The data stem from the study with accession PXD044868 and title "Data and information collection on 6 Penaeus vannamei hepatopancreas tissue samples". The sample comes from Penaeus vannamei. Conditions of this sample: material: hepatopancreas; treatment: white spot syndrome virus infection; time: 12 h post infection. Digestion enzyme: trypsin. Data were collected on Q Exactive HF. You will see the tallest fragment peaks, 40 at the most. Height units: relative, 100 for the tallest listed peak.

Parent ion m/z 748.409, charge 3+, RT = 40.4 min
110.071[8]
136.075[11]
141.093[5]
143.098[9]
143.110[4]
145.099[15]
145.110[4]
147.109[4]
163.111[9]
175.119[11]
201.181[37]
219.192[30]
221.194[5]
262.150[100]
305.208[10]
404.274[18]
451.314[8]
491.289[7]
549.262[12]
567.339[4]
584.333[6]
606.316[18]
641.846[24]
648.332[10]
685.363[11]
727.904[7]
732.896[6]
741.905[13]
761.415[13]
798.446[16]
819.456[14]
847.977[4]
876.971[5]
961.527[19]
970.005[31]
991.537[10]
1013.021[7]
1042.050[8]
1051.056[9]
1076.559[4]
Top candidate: (+304.21)-WDK(+304.21)EDSILVTADSR, 99%
Modifications: an iTRAQ 8-plex tag on the N-terminus and an iTRAQ 8-plex tag on K3 | Formula: C84[13C]14H159N25[15N]2O32 | Monoisotopic mass: 2242.2055 Da | Share of listed intensity explained: 56% | Cleavages seen: 10 of 13 | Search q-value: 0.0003 | Precursor neutral mass: 2242.205 Da | Order taken from the database: K3-E4, T10-D12
Labelled peaks: 262.150: y2, 641.846: b5++, 961.527: y9, 606.316: b2, 798.446: b8++, 819.456: y12++, 761.415: y7, 741.905: b7++, 549.262: y5, 175.119: y1, 685.363: b6++, 648.332: y6, 991.537: b12++, 491.289: b1, 732.896: b7-H2O++, 584.333: b4++, 876.971: y13++, 847.977: b9++, 1076.559: y10